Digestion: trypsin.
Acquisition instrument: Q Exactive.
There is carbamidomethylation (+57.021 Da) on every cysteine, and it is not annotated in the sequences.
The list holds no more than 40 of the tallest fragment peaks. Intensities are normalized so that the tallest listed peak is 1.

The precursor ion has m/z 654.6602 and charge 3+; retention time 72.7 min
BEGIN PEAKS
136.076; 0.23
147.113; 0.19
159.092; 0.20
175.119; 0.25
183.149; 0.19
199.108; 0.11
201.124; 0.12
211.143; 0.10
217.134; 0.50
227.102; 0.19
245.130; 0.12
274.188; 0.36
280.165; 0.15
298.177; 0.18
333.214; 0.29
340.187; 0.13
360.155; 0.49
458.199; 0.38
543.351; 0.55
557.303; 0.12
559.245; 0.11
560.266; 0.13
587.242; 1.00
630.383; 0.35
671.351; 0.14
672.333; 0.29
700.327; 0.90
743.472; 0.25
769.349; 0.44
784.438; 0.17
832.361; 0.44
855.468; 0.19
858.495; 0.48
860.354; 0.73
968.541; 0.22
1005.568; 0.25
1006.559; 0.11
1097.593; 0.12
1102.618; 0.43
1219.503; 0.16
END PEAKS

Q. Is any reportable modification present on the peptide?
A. No, nothing to report.

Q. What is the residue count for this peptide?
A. Residues: 17.

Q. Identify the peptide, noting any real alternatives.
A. ARDDELCPFDISPISVK
Confidence: 99%
Other candidates: none found

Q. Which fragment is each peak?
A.
- 147.113: y1
- 333.214: y3
- 543.351: y5
- 630.383: y6
- 743.472: y7
- 858.495: y8
- 1005.568: y9
- 1102.618: y10
- 458.199: b4
- 587.242: b5
- 700.327: b6
- 860.354: b7
- 1219.503: b10
- 559.245: a5
- 672.333: a6
- 832.361: a7
- 183.149: int PI-CO
- 201.124: int IS
- 211.143: int PI
- 217.134: int PF-CO
- 245.130: int PF
- 280.165: int ISP-H2O
- 298.177: int ISP
- 360.155: int PFD

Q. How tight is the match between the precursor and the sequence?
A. The mass error is +1.2 ppm, as the calculated m/z is 654.6594.

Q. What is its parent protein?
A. Alpha-macroglobulin-like TED domain-containing protein (DPMN_022714, A0A9D4NPS0), residues 142 to 158.